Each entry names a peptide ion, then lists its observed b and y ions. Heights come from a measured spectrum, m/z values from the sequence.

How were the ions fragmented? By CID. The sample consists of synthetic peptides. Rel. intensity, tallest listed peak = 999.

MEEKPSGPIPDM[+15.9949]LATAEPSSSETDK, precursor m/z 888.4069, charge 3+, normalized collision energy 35
259.62: 4 b4^2+
261.09: 15 b2
262.14: 5 y2
290.13: 2 y5^2+
363.19: 22 y3
377.17: 7 y7^2+
380.17: 5 b7^2+
390.13: 31 b3
425.69: 27 y8^2+
428.70: 5 b8^2+
485.24: 12 b9^2+
490.21: 6 y9^2+
492.23: 5 y4
518.23: 30 b4
525.73: 8 y10^2+
576.26: 13 y11^2+
579.26: 33 y5
591.28: 13 b11^2+
615.28: 15 b5
664.80: 24 b12^2+
666.29: 24 y6
668.32: 19 y13^2+
702.31: 28 b6
721.34: 93 b13^2+
741.84: 28 y14^2+
753.33: 37 y7
756.86: 159 b14^2+
759.33: 60 b7
799.35: 2 y15^2+
807.38: 117 b15^2+
842.90: 200 b16^2+
847.87: 981 y16^2+
850.38: 999 y8
856.39: 54 b8
952.94: 22 y18^2+
969.47: 784 b9
979.42: 470 y9
999.46: 9 b19^2+
1024.97: 3 y20^2+
1050.46: 336 y10
1066.52: 10 b10
1073.50: 121 y21^2+
1086.50: 11 b21^2+
1151.02: 12 b22^2+
1151.51: 477 y11
1181.55: 35 b11
1201.54: 4 b23^2+
1222.54: 175 y12
1259.05: 14 b24^2+
1266.59: 24 y24^2+
1328.59: 12 b12
1335.63: 30 y13
1441.67: 24 b13
1482.66: 12 y14
1512.71: 23 b14
1597.69: 4 y15
1613.76: 4 b15
1694.74: 24 y16

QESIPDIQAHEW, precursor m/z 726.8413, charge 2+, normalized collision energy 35
205.10: 6 y1
258.11: 35 b2
334.14: 12 y2
345.14: 29 b3
392.19: 4 y6^2+
458.22: 77 b4
471.20: 24 y3
498.23: 176 y8^2+
542.24: 59 y4
554.77: 27 y9^2+
555.28: 27 b5
560.28: 18 b10^2+
598.29: 27 y10^2+
624.80: 114 b11^2+
670.29: 159 y5
670.30: 159 b6
783.38: 71 y6
783.39: 71 b7
898.41: 26 y7
911.45: 25 b8
982.48: 10 b9
995.46: 999 y8
1108.54: 28 y9
1119.54: 20 b10
1195.57: 79 y10
1248.59: 29 b11
1324.62: 4 y11

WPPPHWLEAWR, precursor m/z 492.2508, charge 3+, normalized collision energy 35
175.12: 6 y1
181.10: 1 y2^2+
216.62: 4 y3^2+
281.14: 3 y4^2+
284.14: 66 b2
308.16: 9 b5^2+
337.68: 6 y5^2+
361.20: 21 y2
381.19: 3 b3
430.72: 129 y6^2+
432.24: 72 y3
457.74: 25 b7^2+
499.25: 37 y7^2+
522.26: 4 b8^2+
547.78: 26 y8^2+
557.78: 4 b9^2+
561.28: 138 y4
596.31: 999 y9^2+
615.30: 24 b5
644.83: 185 y10^2+
674.36: 52 y5
801.38: 2 b6
860.44: 15 y6
914.47: 1 b7
997.50: 1 y7
1094.55: 2 y8
1114.55: 1 b9

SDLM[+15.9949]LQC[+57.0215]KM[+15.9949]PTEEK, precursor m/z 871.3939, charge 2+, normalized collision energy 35
276.16: 104 y2
316.15: 18 b3
405.20: 22 y3
463.19: 124 b4
506.25: 30 y4
570.25: 65 b9^2+
576.27: 94 b5
583.76: 17 y9^2+
603.30: 697 y5
640.30: 93 y10^2+
669.30: 18 b11^2+
704.33: 135 b6
713.82: 74 y11^2+
733.82: 15 b12^2+
750.33: 224 y6
770.36: 999 y12^2+
798.34: 105 b13^2+
827.88: 238 y13^2+
864.36: 29 b7
878.43: 41 y7
992.45: 143 b8
1038.46: 260 y8
1139.49: 317 b9
1166.52: 185 y9
1236.54: 9 b10
1279.60: 122 y10
1337.59: 72 b11
1426.64: 6 y11
1466.63: 190 b12
1595.68: 47 b13

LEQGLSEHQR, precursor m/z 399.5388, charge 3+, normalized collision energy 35
152.09: 20 y2^2+
175.12: 11 y1
220.62: 20 y3^2+
243.13: 414 b2
285.14: 7 y4^2+
303.18: 27 y2
328.66: 73 y5^2+
371.19: 53 b3
385.20: 28 y6^2+
413.71: 399 y7^2+
428.21: 5 b4
440.24: 33 y3
447.72: 4 b8^2+
477.74: 999 y8^2+
511.75: 1 b9^2+
541.30: 8 b5
542.26: 287 y9^2+
569.28: 12 y4
628.33: 3 b6
656.31: 40 y5
757.37: 1 b7
769.40: 5 y6
826.42: 6 y7

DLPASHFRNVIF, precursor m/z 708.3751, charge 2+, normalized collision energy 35
229.12: 13 b2
279.17: 30 y2
311.15: 6 b6^2+
326.17: 32 b3
378.24: 11 y3
397.21: 22 b4
398.23: 8 y6^2+
484.24: 25 b5
492.28: 10 y4
510.27: 32 y8^2+
519.76: 153 b9^2+
569.29: 880 b10^2+
594.32: 492 y10^2+
621.30: 46 b6
625.84: 999 b11^2+
648.38: 76 y5
650.86: 547 y11^2+
768.37: 51 b7
795.45: 116 y6
924.47: 28 b8
932.51: 72 y7
1019.54: 59 y8
1038.51: 19 b9
1090.58: 31 y9
1137.58: 58 b10
1187.63: 37 y10
1250.66: 15 b11

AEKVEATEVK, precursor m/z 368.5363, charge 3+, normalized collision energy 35
123.59: 1 y2^2+
147.11: 42 y1
165.09: 1 b3^2+
188.12: 2 y3^2+
201.09: 268 b2
214.63: 7 b4^2+
238.64: 83 y4^2+
246.18: 526 y2
274.16: 55 y5^2+
279.15: 101 b5^2+
314.67: 95 b6^2+
329.18: 45 b3
338.68: 16 y6^2+
365.19: 1 b7^2+
375.22: 57 y3
388.21: 16 y7^2+
428.25: 75 b4
429.71: 172 b8^2+
452.26: 999 y8^2+
476.27: 210 y4
479.25: 22 b9^2+
516.78: 604 y9^2+
547.31: 179 y5
557.29: 80 b5
628.33: 60 b6
676.35: 23 y6
729.38: 24 b7
775.42: 26 y7
858.42: 12 b8
903.51: 1 y8

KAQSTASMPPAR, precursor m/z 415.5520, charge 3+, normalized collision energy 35
172.11: 9 y3^2+
175.12: 58 y1
200.14: 18 b2
208.12: 8 b4^2+
220.63: 326 y4^2+
246.16: 54 y2
286.15: 83 y5^2+
294.16: 23 b6^2+
328.20: 67 b3
329.67: 94 y6^2+
337.68: 83 b7^2+
343.21: 131 y3
365.19: 89 y7^2+
403.20: 714 b8^2+
415.71: 1 y8^2+
440.26: 999 y4
451.72: 52 b9^2+
459.23: 33 y9^2+
500.25: 175 b10^2+
516.28: 86 b5
523.26: 64 y10^2+
535.77: 67 b11^2+
558.78: 106 y11^2+
571.30: 49 y5
587.31: 78 b6
658.33: 27 y6
674.35: 123 b7
729.37: 4 y7
805.39: 104 b8
830.42: 2 y8
999.49: 1 b10

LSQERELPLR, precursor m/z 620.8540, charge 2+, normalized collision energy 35
175.12: 151 y1
201.12: 85 b2
288.20: 100 y2
314.19: 53 y5^2+
329.18: 96 b3
372.19: 88 b6^2+
385.26: 485 y3
392.25: 840 y6^2+
458.22: 116 b4
477.26: 114 b8^2+
498.34: 999 y4
564.31: 986 y9^2+
614.33: 183 b5
627.38: 163 y5
743.37: 746 b6
783.48: 17 y6
856.45: 825 b7
912.53: 45 y7
953.51: 45 b8
1040.58: 23 y8
1066.59: 747 b9

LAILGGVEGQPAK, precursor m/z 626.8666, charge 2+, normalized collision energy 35
185.13: 30 b2
218.15: 14 y2
298.21: 275 b3
315.17: 369 y6^2+
315.20: 369 y3
393.21: 2 y8^2+
411.30: 153 b4
421.72: 1 y9^2+
443.26: 44 y4
468.32: 105 b5
478.26: 38 y10^2+
500.28: 252 y5
525.34: 49 b6
534.81: 196 y11^2+
570.32: 22 y12^2+
629.33: 2 y6
728.39: 88 y7
753.45: 165 b8
785.42: 364 y8
810.47: 56 b9
842.44: 999 y9
938.53: 393 b10
955.52: 361 y10
1035.58: 7 b11
1068.60: 46 y11
1106.62: 65 b12
1139.64: 7 y12

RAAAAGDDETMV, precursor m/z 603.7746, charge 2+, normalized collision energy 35
228.15: 13 b2
249.13: 124 y2
299.18: 20 b3
307.16: 3 b7^2+
350.17: 24 y3
370.22: 53 b4
429.19: 21 b9^2+
441.26: 53 b5
479.71: 658 b10^2+
498.28: 78 b6
545.24: 999 b11^2+
594.24: 200 y5
613.31: 40 b7
709.27: 7 y6
728.33: 17 b8
766.29: 30 y7
837.33: 35 y8
857.37: 92 b9
908.37: 30 y9
958.42: 438 b10
979.40: 6 y10
1050.44: 5 y11
1089.46: 80 b11

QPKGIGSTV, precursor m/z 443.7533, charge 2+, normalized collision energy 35
219.13: 999 y2
226.12: 12 b2
291.17: 6 b6^2+
306.17: 246 y3
331.20: 31 y7^2+
354.21: 170 b3
363.19: 921 y4
379.72: 27 y8^2+
385.21: 81 b8^2+
476.27: 69 y5
524.32: 11 b5
533.29: 89 y6
581.34: 19 b6
661.39: 201 y7
668.37: 22 b7
758.44: 14 y8
769.42: 39 b8

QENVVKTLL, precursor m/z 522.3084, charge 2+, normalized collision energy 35
245.19: 89 y2
258.11: 100 b2
287.20: 1 y5^2+
346.23: 63 y3
349.70: 3 b6^2+
372.15: 38 b3
393.76: 33 y7^2+
400.22: 37 b7^2+
456.76: 587 b8^2+
458.28: 7 y8^2+
471.22: 166 b4
474.33: 771 y4
570.29: 332 b5
573.40: 999 y5
672.47: 93 y6
698.38: 59 b6
786.51: 237 y7
799.43: 74 b7
912.51: 126 b8
915.55: 12 y8